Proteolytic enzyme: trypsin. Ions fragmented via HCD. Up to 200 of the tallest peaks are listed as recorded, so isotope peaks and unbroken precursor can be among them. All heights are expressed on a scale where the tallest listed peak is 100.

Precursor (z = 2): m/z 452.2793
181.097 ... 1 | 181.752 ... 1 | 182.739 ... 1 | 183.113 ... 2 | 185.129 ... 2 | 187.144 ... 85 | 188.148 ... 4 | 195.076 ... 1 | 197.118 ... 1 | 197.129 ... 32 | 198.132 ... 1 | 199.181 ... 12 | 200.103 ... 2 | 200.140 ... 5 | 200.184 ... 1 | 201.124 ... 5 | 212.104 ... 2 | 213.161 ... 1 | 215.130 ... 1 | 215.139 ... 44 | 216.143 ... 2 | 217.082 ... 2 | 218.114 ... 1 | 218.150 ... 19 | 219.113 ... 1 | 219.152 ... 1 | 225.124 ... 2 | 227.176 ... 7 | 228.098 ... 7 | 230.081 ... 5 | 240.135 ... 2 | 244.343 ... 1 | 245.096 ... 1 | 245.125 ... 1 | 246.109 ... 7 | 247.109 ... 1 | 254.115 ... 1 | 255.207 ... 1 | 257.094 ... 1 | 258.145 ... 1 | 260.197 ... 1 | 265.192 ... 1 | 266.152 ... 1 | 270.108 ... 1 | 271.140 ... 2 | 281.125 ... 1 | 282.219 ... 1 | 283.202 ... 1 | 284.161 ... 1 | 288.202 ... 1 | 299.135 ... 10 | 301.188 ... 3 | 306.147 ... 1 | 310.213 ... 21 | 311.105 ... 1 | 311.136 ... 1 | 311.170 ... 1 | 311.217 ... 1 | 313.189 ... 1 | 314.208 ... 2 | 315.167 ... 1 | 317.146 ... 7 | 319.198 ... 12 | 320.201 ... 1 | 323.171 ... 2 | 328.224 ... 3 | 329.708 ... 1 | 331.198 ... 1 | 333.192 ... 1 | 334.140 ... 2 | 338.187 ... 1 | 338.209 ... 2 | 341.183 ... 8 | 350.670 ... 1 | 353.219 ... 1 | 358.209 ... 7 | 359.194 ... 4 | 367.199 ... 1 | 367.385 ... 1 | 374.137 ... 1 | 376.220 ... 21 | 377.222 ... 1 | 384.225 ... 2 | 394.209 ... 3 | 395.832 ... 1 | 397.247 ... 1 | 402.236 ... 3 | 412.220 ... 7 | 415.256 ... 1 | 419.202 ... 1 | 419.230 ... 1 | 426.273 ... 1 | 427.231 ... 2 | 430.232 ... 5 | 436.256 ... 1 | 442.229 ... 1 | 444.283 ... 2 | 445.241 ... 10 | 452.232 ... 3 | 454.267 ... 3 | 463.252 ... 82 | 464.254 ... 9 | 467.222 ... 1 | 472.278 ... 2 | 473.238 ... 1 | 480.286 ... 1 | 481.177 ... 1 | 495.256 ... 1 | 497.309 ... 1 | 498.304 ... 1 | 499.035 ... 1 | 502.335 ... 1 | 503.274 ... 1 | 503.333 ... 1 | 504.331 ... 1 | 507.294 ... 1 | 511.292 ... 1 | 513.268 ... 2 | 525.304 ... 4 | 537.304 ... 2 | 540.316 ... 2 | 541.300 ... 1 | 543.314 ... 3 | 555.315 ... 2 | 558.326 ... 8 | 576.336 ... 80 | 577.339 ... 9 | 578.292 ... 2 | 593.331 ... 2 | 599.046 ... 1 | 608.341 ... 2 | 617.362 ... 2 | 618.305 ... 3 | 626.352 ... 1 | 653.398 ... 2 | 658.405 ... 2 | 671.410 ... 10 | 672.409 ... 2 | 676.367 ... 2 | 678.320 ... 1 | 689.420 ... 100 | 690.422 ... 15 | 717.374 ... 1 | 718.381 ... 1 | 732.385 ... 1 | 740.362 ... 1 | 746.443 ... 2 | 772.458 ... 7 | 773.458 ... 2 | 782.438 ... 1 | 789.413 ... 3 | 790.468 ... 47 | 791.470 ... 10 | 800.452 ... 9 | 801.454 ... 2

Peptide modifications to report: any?
No modification to report.

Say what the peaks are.
218.150 y2+, 319.198 y3+, 376.220 y4+, 463.252 y5+, 576.336 y6+, 689.420 y7+, 790.468 y8+, 215.139 b2+, 328.224 b3+, 200.140 y2-H2O+, 201.124 y2-NH3+, 301.188 y3-H2O+, 358.209 y4-H2O+, 359.194 y4-NH3+, 445.241 y5-H2O+, 558.326 y6-H2O+, 671.410 y7-H2O+, 772.458 y8-H2O+, 197.129 b2-H2O+, 310.213 b3-H2O+, 187.144 a2+, 199.181 int. LL-CO, 227.176 int. LL, 228.098 int. SGT-H2O, 240.135 int. LSG-H2O, 246.109 int. SGT, 258.145 int. LSG, 314.208 int. LLS, 317.146 int. SGTA, 415.256 int. TLLS, 188.148 a2+ isotope, 198.132 b2-H2O+ isotope, 200.184 int. LL-CO isotope, 216.143 b2+ isotope, 219.152 y2+ isotope, 320.201 y3+ isotope, 377.222 y4+ isotope, 464.254 y5+ isotope, 577.339 y6+ isotope, 672.409 y7-H2O+ isotope, 690.422 y7+ isotope, 773.458 y8-H2O+ isotope, 791.470 y8+ isotope

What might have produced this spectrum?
{"LTLLSGTAK": "99%"}